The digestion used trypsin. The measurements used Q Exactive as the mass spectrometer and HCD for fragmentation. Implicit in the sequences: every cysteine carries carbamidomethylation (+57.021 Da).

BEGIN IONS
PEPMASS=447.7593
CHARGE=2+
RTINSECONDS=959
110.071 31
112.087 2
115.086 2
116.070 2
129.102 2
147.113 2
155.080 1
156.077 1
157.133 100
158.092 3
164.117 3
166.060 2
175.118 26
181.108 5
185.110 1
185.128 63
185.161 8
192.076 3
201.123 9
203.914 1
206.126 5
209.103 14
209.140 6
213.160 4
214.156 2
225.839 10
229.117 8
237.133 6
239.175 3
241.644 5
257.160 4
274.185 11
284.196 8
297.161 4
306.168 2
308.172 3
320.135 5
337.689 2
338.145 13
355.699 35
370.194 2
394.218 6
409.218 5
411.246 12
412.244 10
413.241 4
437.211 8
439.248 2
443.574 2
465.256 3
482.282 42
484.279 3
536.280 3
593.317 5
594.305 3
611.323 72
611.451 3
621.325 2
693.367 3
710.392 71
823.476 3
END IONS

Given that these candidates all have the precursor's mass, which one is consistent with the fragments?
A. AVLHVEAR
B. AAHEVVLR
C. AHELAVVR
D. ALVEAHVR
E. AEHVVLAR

D

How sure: 0.99
Fragment assignments:
m/z 175.118: y1 +R
m/z 274.185: y2 +V
m/z 411.246: y3 +H
m/z 482.282: y4 +A
m/z 241.644: y4^2
m/z 611.323: y5 +E
m/z 306.168: y5^2
m/z 710.392: y6 +V
m/z 355.699: y6^2
m/z 823.476: y7 +L
m/z 412.244: y7^2
m/z 185.128: b2 +AL
m/z 284.196: b3 +V
m/z 413.241: b4 +E
m/z 484.279: b5 +A
m/z 621.325: b6 +H
m/z 158.092: y1-NH3
m/z 257.160: y2-NH3
m/z 394.218: y3-NH3
m/z 465.256: y4-NH3
m/z 593.317: y5-H2O
m/z 594.305: y5-NH3
m/z 297.161: y5-H2O^2
m/z 693.367: y6-NH3
m/z 157.133: a2
m/z 439.248: parent-NH3^2
m/z 181.108: int. AH-CO
m/z 201.123: int. VE-CO
m/z 209.103: int. AH
m/z 209.140: int. HV-CO
m/z 213.160: int. LV
m/z 229.117: int. VE
m/z 237.133: int. HV
m/z 308.172: int. AHV
m/z 320.135: int. EAH-H2O
m/z 338.145: int. EAH
m/z 437.211: int. VEAH
m/z 110.071: imm. H
m/z 112.087: imm. R-NH3